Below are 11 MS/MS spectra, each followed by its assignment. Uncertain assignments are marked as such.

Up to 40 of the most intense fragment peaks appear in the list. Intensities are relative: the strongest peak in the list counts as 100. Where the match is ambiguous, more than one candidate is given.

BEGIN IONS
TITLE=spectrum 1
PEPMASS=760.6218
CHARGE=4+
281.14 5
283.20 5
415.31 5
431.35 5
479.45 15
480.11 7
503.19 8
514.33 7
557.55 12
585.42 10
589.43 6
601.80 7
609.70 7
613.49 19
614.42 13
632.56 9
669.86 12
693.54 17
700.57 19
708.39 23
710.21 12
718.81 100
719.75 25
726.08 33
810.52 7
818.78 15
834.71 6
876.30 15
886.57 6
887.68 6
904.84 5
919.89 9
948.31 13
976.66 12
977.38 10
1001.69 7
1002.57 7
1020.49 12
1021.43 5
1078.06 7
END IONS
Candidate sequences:
* (+57.02)-RQATVSWDSGGSDEAPPKPSRPGYPSPR (confidence 0.70)
* none of these (confidence 0.30)
Neutral mass: 3038.458 Da
Peak annotations:
* 503.19 = y14^3
* 514.33 = b4
* 557.55 = y10^2
* 585.42 = a5
* 613.49 = b5
* 632.56 = y18^3
* 700.57 = b6
* 718.81 = y13^2 or y21^3
* 818.78 = y15^2
* 876.30 = y16^2
* 886.57 = b7
* 919.89 = y17^2
* 948.31 = y18^2
* 976.66 = y19^2
* 1001.69 = b8
* 1020.49 = y20^2

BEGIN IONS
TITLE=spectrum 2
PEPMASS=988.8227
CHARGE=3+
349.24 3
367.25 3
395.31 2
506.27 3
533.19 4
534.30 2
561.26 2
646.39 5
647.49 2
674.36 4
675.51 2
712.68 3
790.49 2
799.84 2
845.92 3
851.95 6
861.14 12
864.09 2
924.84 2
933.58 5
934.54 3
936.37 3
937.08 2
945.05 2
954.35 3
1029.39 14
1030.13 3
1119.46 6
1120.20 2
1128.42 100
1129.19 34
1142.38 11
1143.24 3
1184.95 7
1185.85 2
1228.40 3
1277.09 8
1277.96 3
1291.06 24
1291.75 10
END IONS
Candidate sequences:
* (+27.99)-EPSAPSIPTPAYQSSPAGGHAPTPPTPAPR (confidence 0.15)
* EPSAPS(+27.99)IPTPAYQSSPAGGHAPTPPTPAPR (confidence 0.10)
* EPS(+27.99)APSIPTPAYQSSPAGGHAPTPPTPAPR (confidence 0.10)
* none of these (confidence 0.65)
Neutral mass: 2963.446 Da
Peak annotations, taking the likeliest candidate:
* 712.68 = y15^2
* 933.58 = y9
* 934.54 = y9 M+1
* 945.05 = y19^2
* 1029.39 = y21^2
* 1128.42 = y23^2
* 1184.95 = y24^2
* 1228.40 = y25^2

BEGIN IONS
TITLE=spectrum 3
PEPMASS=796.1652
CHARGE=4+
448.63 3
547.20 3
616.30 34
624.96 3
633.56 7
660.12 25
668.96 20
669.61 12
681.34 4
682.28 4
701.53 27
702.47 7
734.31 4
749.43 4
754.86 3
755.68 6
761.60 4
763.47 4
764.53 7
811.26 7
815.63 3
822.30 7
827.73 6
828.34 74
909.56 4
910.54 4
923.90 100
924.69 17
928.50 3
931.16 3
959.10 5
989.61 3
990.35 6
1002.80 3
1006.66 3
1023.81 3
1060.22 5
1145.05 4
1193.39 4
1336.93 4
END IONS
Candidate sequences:
* TARPFGAPPPADSAPQQN(+0.98)GQPLRPLVPDASK (confidence 0.25)
* none of these (confidence 0.75)
Neutral mass: 3180.632 Da
Peak annotations:
* 616.30 = y6
* 660.12 = b14-H2O^2
* 668.96 = b14^2 or y19^3
* 701.53 = b7
* 702.47 = b7 M+1
* 811.26 = y15^2
* 923.90 = y17^2
* 959.10 = y18^2
* 1002.80 = y19^2
* 1060.22 = y20^2

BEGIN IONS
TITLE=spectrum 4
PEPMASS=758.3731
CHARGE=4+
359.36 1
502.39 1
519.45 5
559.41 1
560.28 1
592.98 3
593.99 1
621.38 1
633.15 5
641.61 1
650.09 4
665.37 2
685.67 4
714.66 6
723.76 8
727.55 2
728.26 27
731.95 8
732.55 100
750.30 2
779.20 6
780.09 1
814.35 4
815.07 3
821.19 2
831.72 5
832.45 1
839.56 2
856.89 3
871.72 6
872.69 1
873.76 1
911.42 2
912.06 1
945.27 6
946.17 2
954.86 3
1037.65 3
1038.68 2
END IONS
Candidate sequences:
* GHNC(+57.02)PKPVLNFYEANFPANVM(+57.02)DVIAR (confidence 0.25)
* GHNC(+57.02)PKPVLNFYEANFPANVMD(+57.02)VIAR (confidence 0.10)
* none of these (confidence 0.65)
Neutral mass: 3029.463 Da
Peak annotations, taking the likeliest candidate: -

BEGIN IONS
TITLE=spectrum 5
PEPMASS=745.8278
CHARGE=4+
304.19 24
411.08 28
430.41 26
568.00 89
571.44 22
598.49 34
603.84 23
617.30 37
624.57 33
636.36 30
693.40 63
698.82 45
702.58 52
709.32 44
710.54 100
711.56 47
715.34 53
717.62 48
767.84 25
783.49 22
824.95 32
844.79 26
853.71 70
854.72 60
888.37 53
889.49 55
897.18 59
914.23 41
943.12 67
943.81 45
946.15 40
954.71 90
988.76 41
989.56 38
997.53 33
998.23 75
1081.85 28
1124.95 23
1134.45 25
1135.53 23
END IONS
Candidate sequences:
* GPSGTDTVSGQSNSGNN(+0.98)GNNGKEREDSWK (confidence 0.55)
* GPSGTDTVSGQSNSGNNGNN(+0.98)GKEREDSWK (confidence 0.20)
* GPSGTDTVSGQSNSGNNGN(+0.98)NGKEREDSWK (confidence 0.10)
* none of these (confidence 0.15)
Protein: Trinucleotide repeat-containing gene 6B protein (TNRC6B, Q9UPQ9)
Neutral mass: 2979.282 Da
Peak annotations, taking the likeliest candidate:
* 411.08 = y6^2
* 430.41 = b10^2
* 568.00 = y9^2
* 598.49 = y16^3
* 636.36 = y17^3
* 710.54 = y12^2
* 715.34 = b8
* 767.84 = y13^2
* 824.95 = y14^2
* 844.79 = y15-H2O^2 or y15-NH3^2
* 853.71 = y15^2
* 897.18 = y16^2
* 997.53 = y18^2
* 1124.95 = y21-NH3^2 or y21-H2O^2
* 1134.45 = y9

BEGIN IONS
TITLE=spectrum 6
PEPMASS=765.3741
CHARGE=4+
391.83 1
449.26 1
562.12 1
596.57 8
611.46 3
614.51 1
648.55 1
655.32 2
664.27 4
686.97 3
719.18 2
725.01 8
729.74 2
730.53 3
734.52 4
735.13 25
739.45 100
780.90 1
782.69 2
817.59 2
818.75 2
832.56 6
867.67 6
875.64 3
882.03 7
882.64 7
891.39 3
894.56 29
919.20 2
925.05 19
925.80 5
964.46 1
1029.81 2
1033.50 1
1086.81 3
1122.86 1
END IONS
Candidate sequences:
* C(+57.02)IGEGQFGDVHQGIYM(+57.02)SPENPALAVAIK (confidence 0.25)
* C(+57.02)IGEGQFGDVH(+57.02)QGIYMSPENPALAVAIK (confidence 0.05)
* none of these (confidence 0.70)
Neutral mass: 3057.467 Da
Peak annotations, taking the likeliest candidate:
* 596.57 = y6-H2O or y12-H2O^2
* 782.69 = y8
* 925.80 = b16^2

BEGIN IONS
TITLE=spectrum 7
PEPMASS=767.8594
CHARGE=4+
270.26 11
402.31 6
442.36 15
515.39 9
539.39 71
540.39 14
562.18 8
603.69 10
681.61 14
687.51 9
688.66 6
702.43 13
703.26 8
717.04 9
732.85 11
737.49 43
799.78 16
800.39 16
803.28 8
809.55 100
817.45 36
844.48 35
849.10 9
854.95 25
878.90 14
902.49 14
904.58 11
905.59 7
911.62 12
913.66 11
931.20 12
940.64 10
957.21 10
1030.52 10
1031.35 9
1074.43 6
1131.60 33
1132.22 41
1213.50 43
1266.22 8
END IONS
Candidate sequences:
* SGDAAIVDM(+57.02)VPGKPM(+15.99)C(+57.02)VESFSDYPPLGR (confidence 0.20)
* SGDAAIVD(+57.02)M(+15.99)VPGKPMC(+57.02)VESFSDYPPLGR (confidence 0.10)
* none of these (confidence 0.70)
Neutral mass: 3067.408 Da
Peak annotations, taking the likeliest candidate:
* 270.26 = y5^2
* 402.31 = b5
* 442.36 = y4
* 515.39 = b6
* 539.39 = y5
* 540.39 = y5 M+1
* 702.43 = y6
* 800.39 = y7-NH3
* 817.45 = y7
* 904.58 = y8
* 905.59 = y8 M+1
* 913.66 = y24^3
* 957.21 = b18-H2O^2

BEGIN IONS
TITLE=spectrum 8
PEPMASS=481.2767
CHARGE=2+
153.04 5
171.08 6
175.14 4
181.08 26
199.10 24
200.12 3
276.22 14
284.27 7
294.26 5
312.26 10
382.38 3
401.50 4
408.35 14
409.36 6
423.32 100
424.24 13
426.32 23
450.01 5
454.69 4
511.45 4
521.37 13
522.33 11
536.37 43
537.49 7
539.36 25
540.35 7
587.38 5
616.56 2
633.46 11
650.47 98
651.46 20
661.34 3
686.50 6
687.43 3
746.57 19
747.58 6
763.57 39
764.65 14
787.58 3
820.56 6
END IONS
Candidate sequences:
* TPIR(+0.98)AFQK (confidence 0.65)
* TPIRAFQ(+0.98)K (confidence 0.30)
Protein: Fibronectin type III and SPRY domain-containing protein 2 (FSD2, A1L4K1)
Neutral mass: 960.539 Da
Peak annotations, taking the likeliest candidate:
* 171.08 = a2
* 181.08 = b2-H2O
* 199.10 = b2
* 284.27 = a3
* 294.26 = b3-H2O
* 312.26 = b3
* 382.38 = y6^2
* 408.35 = b7^2
* 633.46 = y5-NH3
* 650.47 = y5
* 651.46 = y5 M+1
* 746.57 = y6-NH3
* 747.58 = y6-NH3 M+1
* 763.57 = y6
* 764.65 = y6 M+1
* 787.58 = a7

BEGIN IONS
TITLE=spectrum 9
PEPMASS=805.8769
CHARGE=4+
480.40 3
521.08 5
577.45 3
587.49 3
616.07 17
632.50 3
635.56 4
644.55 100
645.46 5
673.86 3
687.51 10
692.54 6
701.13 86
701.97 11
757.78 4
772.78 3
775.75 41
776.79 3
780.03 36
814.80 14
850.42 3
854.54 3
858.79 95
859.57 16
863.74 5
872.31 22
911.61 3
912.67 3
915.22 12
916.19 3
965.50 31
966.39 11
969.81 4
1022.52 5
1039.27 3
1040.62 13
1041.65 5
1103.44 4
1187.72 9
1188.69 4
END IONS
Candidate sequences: no peptide assigned
Neutral mass: 3219.478 Da

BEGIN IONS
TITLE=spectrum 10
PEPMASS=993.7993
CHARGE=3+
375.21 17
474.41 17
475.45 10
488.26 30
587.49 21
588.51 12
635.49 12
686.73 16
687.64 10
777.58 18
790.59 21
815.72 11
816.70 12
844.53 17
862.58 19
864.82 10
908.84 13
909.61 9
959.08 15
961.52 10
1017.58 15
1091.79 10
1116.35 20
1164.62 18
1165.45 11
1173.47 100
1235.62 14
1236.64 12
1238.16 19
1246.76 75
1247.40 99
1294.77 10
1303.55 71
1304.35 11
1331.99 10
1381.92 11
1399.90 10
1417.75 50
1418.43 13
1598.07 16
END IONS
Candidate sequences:
* (+27.99)-SC(+57.02)VLFNC(+57.02)AALASQIAAEQNLDNDEGLK (confidence 0.35)
* none of these (confidence 0.65)
Neutral mass: 2978.376 Da
Peak annotations:
* 375.21 = b3
* 488.26 = b4
* 635.49 = b5
* 790.59 = y7
* 844.53 = b16-H2O^2
* 1017.58 = y9
* 1116.35 = y21^2
* 1164.62 = b10
* 1165.45 = b10 M+1
* 1173.47 = y22^2
* 1235.62 = b11
* 1236.64 = b11 M+1
* 1246.76 = y23^2
* 1303.55 = y24^2
* 1331.99 = b24^2

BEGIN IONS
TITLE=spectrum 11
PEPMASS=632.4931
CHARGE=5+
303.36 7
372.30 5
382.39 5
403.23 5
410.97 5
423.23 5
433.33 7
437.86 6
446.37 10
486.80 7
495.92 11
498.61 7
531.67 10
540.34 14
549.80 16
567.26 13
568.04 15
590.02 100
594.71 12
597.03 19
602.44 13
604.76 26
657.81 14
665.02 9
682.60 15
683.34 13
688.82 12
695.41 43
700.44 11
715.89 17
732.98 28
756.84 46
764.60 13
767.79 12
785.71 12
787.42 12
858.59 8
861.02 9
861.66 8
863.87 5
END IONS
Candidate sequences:
* (+57.02)-GHEGPVWQVAWAHPMYGNILASC(+57.02)SYDR (confidence 0.15)
* GHEGPVWQVAWAH(+57.02)PMYGNILASC(+57.02)SYDR (confidence 0.15)
* none of these (confidence 0.70)
Neutral mass: 3157.429 Da
Peak annotations, taking the likeliest candidate:
* 410.97 = b7^2
* 540.34 = y4
* 683.34 = y5-NH3
* 700.44 = y5
* 756.84 = b13^2
* 787.42 = y6
* 858.59 = y7

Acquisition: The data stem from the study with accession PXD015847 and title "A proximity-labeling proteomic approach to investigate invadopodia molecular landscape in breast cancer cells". Sampled organism(s): Homo sapiens. The proteins were cleaved with trypsin. Mass spectrometer: LTQ Orbitrap Velos. The fragment scans are low resolution (about ±0.5 m/z).